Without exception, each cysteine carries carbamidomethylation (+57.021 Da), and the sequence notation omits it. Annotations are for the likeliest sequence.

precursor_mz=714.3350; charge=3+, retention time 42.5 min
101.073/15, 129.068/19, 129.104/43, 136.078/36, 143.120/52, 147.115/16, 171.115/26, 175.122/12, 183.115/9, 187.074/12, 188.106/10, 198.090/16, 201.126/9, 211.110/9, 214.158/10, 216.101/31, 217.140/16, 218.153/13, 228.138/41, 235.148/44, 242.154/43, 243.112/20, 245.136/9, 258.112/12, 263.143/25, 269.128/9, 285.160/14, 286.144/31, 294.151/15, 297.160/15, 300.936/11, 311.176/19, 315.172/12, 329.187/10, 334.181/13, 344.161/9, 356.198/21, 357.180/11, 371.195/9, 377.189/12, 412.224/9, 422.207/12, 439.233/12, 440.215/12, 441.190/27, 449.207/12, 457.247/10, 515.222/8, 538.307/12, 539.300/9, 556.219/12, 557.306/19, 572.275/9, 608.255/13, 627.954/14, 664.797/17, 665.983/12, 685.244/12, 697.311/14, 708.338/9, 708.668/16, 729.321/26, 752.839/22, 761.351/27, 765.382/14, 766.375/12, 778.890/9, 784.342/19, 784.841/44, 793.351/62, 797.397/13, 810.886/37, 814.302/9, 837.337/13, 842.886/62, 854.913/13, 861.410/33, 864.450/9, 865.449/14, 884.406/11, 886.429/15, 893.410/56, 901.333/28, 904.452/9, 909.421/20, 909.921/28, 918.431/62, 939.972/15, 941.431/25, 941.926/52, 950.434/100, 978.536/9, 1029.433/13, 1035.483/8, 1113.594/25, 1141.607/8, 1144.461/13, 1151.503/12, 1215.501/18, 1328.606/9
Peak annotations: 101.07 [a2], 129.07 [b2], 129.10 [y1-H2O], 147.12 [y1], 214.16 [a3], 242.15 [b3], 285.16 [internal GIN], 294.15 [y2], 297.16 [internal NTV-H2O], 311.18 [internal INT-H2O], 315.17 [internal NTV], 329.19 [internal INT], 356.20 [b4], 357.18 [internal VQE], 371.20 [internal QEL], 377.19 [y3-CH4SO], 439.23 [b5-H2O], 440.22 [b5-NH3], 441.19 [y3], 457.25 [b5], 515.22 [y8^2], 538.31 [b6-H2O], 556.22 [y4], 608.26 [y10^2], 664.80 [y11^2], 708.34 [p-H2O^3], 708.67 [p-NH3^3], 729.32 [y12^2], 761.35 [y13-CH4SO^2], 784.34 [y13-H2O^2], 784.84 [y13-NH3^2], 793.35 [y13^2], 810.89 [y14-CH4SO^2], 814.30 [y6], 837.34 [y7-CH4SO], 842.89 [y14^2], 861.41 [y15-CH4SO^2], 884.41 [y15-H2O^2], 893.41 [y15^2], 901.33 [y7], 918.43 [y16-CH4SO^2], 941.43 [y16-H2O^2], 941.93 [y16-NH3^2], 950.43 [y16^2], 1029.43 [y8], 1035.48 [y18^2], 1144.46 [y9], 1151.50 [y10-CH4SO], 1215.50 [y10]
Candidate: AGINTVQELADKSEEDM(ox)M(ox)K
Reliability: 0.90
Theoretical neutral mass: 2139.9664 Da | Error: +7.8 ppm | Share of listed intensity explained: 58% | From protein: DNA-directed RNA polymerase subunit alpha (rpoA, A0A1D2KUK9) | Species: Brochothrix thermosphacta | Neutral mass: 2139.983 Da

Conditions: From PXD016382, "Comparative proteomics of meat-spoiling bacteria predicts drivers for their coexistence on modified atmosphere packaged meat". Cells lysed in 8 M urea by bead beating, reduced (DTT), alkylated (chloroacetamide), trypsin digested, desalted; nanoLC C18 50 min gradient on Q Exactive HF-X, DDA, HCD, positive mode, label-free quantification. Recorded for this sample: material: bacterial cells; medium: meat simulation medium; time: exponential growth phase. The digesting enzyme was trypsin. Data were collected with HCD fragmentation on Q Exactive HF-X.